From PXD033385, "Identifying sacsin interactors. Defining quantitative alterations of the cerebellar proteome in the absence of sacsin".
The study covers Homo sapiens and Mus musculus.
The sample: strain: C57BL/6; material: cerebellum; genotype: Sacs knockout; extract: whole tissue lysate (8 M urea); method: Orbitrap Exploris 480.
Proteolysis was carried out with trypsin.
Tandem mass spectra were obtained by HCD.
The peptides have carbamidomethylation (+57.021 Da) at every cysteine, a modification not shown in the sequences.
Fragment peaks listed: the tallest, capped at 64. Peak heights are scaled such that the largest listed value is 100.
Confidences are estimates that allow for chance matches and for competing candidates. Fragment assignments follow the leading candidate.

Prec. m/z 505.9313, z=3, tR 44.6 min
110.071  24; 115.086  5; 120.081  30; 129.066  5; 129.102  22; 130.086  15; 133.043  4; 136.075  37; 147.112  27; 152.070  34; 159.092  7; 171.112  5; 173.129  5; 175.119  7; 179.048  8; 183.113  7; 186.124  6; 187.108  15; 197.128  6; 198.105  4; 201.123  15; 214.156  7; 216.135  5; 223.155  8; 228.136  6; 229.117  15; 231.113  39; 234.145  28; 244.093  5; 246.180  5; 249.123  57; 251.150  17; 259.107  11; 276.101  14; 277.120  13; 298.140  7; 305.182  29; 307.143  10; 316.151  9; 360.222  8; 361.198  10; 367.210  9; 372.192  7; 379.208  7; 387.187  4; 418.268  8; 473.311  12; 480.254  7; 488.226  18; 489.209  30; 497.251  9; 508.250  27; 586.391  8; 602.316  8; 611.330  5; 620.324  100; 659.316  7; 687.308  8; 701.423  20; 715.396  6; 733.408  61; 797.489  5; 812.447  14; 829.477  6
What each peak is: no ion series assigned
What it could be: unassigned
Measured neutral mass: 1514.772 Da